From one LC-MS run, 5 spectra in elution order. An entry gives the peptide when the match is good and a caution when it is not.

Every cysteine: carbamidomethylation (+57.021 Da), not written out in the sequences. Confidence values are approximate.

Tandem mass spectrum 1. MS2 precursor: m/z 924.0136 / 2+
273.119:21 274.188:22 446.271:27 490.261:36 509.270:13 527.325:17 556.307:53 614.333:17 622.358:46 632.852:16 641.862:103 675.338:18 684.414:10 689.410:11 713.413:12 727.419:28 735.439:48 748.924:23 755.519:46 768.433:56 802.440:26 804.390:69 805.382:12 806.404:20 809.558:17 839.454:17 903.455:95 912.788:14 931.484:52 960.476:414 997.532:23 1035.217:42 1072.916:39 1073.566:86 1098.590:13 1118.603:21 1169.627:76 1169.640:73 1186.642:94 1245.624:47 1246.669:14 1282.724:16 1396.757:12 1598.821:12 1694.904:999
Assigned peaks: nothing assigned
Interpretation: no confident match

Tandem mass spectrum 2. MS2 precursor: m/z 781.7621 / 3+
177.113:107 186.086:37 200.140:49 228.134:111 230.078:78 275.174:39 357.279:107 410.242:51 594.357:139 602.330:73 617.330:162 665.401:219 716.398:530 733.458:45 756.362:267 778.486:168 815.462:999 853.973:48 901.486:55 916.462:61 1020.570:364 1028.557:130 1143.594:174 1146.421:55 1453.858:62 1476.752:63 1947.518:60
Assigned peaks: nothing assigned
Interpretation: no peptide assigned

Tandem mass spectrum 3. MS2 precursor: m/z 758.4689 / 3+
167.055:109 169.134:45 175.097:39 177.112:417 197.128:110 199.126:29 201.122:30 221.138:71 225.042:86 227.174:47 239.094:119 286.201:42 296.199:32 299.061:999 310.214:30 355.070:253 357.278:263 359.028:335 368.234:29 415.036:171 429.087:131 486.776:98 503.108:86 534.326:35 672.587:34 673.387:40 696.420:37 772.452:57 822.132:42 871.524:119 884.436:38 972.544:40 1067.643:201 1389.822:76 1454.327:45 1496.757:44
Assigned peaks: nothing assigned
Interpretation: no reliable match

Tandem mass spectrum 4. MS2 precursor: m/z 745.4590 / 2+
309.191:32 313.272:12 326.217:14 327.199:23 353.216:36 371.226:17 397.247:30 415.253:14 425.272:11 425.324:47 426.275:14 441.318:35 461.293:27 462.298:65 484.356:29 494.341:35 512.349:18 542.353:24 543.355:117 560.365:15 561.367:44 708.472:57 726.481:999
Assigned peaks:
512.349 → b5
494.341 → b5-H2O
Interpretation: VVLVTSLFEKRAK
Confidence: uncertain, 45%
Also possible: something unlisted, uncertain, 55%

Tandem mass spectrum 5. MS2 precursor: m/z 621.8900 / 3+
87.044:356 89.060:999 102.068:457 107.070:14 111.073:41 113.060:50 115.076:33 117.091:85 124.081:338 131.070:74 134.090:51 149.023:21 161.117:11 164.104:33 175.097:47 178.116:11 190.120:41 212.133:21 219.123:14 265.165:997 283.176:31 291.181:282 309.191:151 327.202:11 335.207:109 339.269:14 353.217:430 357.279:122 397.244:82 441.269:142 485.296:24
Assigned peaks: nothing assigned
Interpretation: not identified

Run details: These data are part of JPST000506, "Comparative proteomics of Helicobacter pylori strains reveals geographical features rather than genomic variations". Sample details: organism: Helicobacter pylori. Digestion was done with trypsin.